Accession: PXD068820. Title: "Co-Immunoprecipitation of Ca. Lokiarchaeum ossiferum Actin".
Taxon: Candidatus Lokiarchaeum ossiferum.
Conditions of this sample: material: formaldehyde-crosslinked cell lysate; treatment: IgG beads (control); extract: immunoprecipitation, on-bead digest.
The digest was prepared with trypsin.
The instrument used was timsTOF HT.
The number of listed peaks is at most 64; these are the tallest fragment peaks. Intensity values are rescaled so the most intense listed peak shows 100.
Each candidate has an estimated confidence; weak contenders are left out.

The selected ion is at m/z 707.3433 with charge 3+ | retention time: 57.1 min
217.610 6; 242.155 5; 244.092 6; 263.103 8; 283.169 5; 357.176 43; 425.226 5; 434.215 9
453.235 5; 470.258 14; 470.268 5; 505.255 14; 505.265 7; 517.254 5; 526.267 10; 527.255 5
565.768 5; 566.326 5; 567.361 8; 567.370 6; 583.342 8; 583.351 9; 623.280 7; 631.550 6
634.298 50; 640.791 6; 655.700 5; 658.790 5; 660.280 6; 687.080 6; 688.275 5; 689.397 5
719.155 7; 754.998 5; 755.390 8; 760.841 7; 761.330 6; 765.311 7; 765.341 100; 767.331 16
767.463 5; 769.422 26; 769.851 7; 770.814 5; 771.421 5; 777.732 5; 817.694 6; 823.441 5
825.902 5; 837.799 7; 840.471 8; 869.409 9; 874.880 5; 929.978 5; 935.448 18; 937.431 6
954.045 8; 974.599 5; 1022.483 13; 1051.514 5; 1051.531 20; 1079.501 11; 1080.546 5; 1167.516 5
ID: NEILIWANSGSGIMEAC[Carbamidomethyl]VR, probability 99%
Modifications: carbamidomethylation on C17; Molecular formula: C90H146N26O29S2; Calculated mass: 2119.0190 Da; Explained intensity: 57%; Protein: 2-aminoethylphosphonate--pyruvate transaminase (NEF87_002045, A0ABY6HQH5)
Interpreted peaks:
y3^2+: 217.610
b2: 244.092
b3: 357.176
y3: 434.215
b4-NH3: 453.235
b4: 470.258
y4: 505.255
b5-NH3: 566.326
b5: 583.342
y5: 634.298
y12^2+: 640.791
y14-NH3^2+: 760.841
y6: 765.341
b6: 769.422
b7-NH3: 823.441
y15^2+: 825.902
b7: 840.471
y17-H2O^2+: 929.978
y8: 935.448
y9: 1022.483
y10: 1079.501
b10-H2O: 1080.546